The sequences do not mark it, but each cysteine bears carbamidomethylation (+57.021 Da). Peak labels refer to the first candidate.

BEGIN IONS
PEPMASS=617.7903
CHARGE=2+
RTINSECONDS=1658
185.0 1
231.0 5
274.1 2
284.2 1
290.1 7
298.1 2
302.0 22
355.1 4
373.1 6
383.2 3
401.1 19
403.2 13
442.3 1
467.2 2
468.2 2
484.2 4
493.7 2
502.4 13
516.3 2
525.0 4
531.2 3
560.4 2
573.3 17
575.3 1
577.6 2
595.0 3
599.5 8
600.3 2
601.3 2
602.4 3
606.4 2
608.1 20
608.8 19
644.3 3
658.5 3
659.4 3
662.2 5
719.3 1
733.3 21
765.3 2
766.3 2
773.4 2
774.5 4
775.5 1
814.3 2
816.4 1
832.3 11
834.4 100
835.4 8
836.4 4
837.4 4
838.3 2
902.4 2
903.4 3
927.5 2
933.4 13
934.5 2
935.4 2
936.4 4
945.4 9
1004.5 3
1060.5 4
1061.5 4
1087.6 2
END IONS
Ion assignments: {"y2": 290.1, "y3": 403.2, "y4": 516.3, "y5": 573.3, "y6": 733.3, "y7": 834.4, "y8": 933.4, "y9": 1004.5, "b2": 231.0, "b3": 302.0, "b4": 401.1, "b6": 662.2, "b7": 719.3, "b8": 832.3, "b9": 945.4, "b10": 1060.5, "b4-H2O": 383.2, "b5-H2O": 484.2, "b6-H2O": 644.3, "b8-H2O": 814.3, "a3": 274.1, "a4": 373.1, "precursor-H2O^2+": 608.8, "y7 isotope": 835.4, "y8 isotope": 934.5}
Top hit: DDAVTCGLIDR
P(correct): 99%
Molecular formula: C49H83N15O20S
Matched intensity: 71%
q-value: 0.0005

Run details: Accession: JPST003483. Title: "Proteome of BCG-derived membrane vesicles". Species: Mycobacterium tuberculosis variant bovis BCG. Sample conditions: strain: BCG; material: membrane vesicles; extract: SDS-PAGE in-gel tryptic digest. The protein sample was treated with trypsin for digestion. The data come from LTQ Orbitrap Velos Pro. Low-resolution MS/MS; allow 0.5 m/z on fragment masses.